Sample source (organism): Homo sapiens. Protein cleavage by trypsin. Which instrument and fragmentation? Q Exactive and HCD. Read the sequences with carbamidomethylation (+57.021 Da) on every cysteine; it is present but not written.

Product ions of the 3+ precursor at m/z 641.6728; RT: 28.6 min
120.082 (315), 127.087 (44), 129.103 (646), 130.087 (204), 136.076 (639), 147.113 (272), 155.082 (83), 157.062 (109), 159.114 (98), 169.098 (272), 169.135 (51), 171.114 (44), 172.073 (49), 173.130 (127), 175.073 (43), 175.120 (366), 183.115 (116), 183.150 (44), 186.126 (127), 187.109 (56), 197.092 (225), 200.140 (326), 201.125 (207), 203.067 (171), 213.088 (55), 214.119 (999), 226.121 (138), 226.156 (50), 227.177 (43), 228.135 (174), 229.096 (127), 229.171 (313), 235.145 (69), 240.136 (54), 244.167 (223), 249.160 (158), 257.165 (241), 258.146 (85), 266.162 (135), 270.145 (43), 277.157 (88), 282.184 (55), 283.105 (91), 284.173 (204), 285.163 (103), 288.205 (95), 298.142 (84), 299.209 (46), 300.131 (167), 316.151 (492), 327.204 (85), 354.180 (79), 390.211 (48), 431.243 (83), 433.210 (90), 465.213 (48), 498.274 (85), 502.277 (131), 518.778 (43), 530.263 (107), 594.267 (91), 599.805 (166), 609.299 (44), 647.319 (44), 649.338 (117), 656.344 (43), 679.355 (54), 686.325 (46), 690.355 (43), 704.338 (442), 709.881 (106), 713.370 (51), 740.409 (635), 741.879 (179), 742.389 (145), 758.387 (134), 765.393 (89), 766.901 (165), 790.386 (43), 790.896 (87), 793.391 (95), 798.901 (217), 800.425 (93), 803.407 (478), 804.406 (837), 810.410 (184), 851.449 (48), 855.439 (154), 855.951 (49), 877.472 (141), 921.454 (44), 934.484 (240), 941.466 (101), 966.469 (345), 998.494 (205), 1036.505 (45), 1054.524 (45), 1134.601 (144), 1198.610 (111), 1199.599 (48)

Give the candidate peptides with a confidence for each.
VNINGGAVSLGHPIGM(+15.99)SGAR (99%)

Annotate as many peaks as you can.
175.120 y1
186.126 a2
197.092 b2-17
214.119 b2
228.135 GAV internal
229.096 NGG internal
240.136 AVS-18 internal
258.146 AVS internal
299.209 a3
300.131 NGGA internal
327.204 b3
354.180 y7^2+
390.211 y4
498.274 b5
594.267 y6
599.805 y12^2+
609.299 b7-17
649.338 y13^2+
709.881 y16-64^2+
713.370 y15^2+
740.409 y8-64
741.879 y16^2+
758.387 b16-18^2+
766.901 y17-64^2+
790.386 y17-17^2+
798.901 y17^2+
804.406 y8
855.439 y18^2+
877.472 y9-64
934.484 y10-64
941.466 y9
998.494 y10
1134.601 y12-64
1198.610 y12
Probable second peptide in the scan: SDLYVSDAFHK, charge 2, m/z 641.31; its peaks: y1 147.113, b2 203.067, y2 284.173, b3 316.151, y3 431.243, y4 502.277, y6 704.338, y7 803.407, y8 966.469